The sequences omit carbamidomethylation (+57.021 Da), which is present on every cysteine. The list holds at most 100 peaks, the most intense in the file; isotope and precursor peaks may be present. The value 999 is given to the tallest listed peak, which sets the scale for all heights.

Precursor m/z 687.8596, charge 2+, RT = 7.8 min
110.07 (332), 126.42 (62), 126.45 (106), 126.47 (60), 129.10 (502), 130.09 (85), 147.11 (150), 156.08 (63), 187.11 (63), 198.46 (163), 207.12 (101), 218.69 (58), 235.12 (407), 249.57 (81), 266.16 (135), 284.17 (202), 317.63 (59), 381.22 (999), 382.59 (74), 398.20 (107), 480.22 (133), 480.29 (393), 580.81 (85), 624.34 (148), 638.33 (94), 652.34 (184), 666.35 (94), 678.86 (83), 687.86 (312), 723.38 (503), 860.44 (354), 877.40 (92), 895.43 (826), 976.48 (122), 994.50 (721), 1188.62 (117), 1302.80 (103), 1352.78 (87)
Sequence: VSGGTLHGADVPHK
Conf.: secure, 99%
PTMs: none
Monoisotopic mass: 1373.7052 Da
Matched intensity: 82%
Bonds covered: 9 of 13
Organism: Sordaria macrospora
Measured neutral mass: 1373.705 Da
Labelled peaks: 147.11: y(1); 284.17: y(2); 381.22: y(3); 480.29: y(4); 666.35: y(6); 723.38: y(7); 860.44: y(8); 1188.62: y(12); 638.33: y(13)^2+; 187.11: b(2); 652.34: b(7); 895.43: b(10); 994.50: b(11); 129.10: y(1)-18; 130.09: y(1)-17; 266.16: y(2)-18; 976.48: b(11)-18; 678.86: parent-18^2+; 687.86: parent^2+; 207.12: PH-28 internal; 235.12: PH internal; 110.07: imm H

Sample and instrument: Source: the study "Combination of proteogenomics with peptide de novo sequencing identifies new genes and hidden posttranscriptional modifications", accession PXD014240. The material is from Sordaria macrospora. Digestion: trypsin.